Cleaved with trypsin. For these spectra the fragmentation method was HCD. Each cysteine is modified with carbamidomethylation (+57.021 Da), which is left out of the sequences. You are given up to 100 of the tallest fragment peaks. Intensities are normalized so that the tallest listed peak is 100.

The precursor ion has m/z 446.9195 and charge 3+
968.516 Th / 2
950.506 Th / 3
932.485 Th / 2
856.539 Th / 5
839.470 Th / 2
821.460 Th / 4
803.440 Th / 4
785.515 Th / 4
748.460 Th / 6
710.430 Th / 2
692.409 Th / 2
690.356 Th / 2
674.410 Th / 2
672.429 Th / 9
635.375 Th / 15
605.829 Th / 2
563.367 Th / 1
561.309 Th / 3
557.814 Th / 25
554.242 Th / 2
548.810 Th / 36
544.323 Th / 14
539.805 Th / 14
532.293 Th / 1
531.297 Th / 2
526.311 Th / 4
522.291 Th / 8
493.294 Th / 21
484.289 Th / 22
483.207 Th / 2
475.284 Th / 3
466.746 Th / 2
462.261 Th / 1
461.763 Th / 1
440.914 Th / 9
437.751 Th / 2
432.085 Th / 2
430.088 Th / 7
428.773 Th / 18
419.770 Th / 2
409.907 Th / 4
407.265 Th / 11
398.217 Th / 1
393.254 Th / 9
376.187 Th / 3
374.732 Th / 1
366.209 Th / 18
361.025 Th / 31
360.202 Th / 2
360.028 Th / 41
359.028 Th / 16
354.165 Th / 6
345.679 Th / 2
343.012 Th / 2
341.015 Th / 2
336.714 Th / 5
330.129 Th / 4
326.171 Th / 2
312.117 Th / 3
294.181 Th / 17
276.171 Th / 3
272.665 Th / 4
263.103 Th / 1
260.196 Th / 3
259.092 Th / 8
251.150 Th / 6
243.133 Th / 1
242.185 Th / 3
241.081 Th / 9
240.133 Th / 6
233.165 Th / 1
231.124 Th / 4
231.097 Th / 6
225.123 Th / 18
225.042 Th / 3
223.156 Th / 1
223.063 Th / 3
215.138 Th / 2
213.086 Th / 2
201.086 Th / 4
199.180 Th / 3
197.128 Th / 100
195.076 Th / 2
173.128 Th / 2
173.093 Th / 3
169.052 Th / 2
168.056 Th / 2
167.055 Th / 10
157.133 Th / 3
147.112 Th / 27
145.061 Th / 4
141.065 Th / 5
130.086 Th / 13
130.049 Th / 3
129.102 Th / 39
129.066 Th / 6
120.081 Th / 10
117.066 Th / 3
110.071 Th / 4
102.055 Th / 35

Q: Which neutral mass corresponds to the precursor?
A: Subtract 1.00728 from the m/z and multiply the result by 3: 1337.737 Da.

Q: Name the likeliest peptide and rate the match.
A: (-17.03)-QLEEALKHLFK
Confidence in the match: 99%

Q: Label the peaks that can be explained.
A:
m/z 147.112: y1
m/z 294.181: y2
m/z 407.265: y3
m/z 544.323: y4
m/z 272.665: y4++
m/z 336.714: y5++
m/z 393.254: y6++
m/z 856.539: y7
m/z 428.773: y7++
m/z 493.294: y8++
m/z 557.814: y9++
m/z 409.907: y10+++
m/z 225.123: b2
m/z 354.165: b3
m/z 483.207: b4
m/z 554.242: b5
m/z 398.217: b7++
m/z 932.485: b8
m/z 466.746: b8++
m/z 129.102: y1-H2O
m/z 130.086: y1-NH3
m/z 276.171: y2-H2O
m/z 526.311: y4-H2O
m/z 484.289: y8-H2O++
m/z 548.810: y9-H2O++
m/z 197.128: a2
m/z 326.171: a3
m/z 440.914: p-H2O+++
m/z 173.093: int(EA-CO)
m/z 201.086: int(EA)
m/z 215.138: int(LE-CO)
m/z 223.156: int(HL-CO)
m/z 231.097: int(EE-CO)
m/z 241.081: int(EE-H2O)
m/z 242.185: int(LK)
m/z 243.133: int(LE)
m/z 251.150: int(HL)
m/z 259.092: int(EE)
m/z 312.117: int(EEA-H2O)
m/z 330.129: int(EEA)
m/z 102.055: E immonium
m/z 110.071: H immonium
m/z 120.081: F immonium